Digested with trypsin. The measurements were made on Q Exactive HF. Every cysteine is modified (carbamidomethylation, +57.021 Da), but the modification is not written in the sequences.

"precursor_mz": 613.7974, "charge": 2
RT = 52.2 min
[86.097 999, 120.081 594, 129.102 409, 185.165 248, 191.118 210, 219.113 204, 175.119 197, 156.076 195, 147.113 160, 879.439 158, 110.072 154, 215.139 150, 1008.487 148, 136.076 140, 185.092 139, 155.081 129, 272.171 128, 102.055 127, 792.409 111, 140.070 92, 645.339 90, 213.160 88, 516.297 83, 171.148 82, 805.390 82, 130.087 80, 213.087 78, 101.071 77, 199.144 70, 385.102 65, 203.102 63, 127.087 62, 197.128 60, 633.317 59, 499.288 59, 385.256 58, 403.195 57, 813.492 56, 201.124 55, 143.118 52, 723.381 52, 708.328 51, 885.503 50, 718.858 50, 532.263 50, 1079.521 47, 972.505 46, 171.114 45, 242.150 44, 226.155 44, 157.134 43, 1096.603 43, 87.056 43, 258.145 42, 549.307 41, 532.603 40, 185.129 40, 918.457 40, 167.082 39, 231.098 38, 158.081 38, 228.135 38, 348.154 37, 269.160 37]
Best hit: FAESFEMIPR (confidence 0.99)
Formula: C56H83N13O16S
Precursor mass error: +0.1 ppm
Matched intensity: 45%
Cleavages seen: 9 of 9
Order not shown by the fragments: none
Assigned peaks:
86.10 → L/I immonium
102.06 → E immonium
120.08 → F immonium
175.12 → y1
191.12 → a2
219.11 → b2
272.17 → y2
348.15 → b3
385.26 → y3
516.30 → y4
645.34 → y5
792.41 → y6
879.44 → y7
1008.49 → y8
1079.52 → y9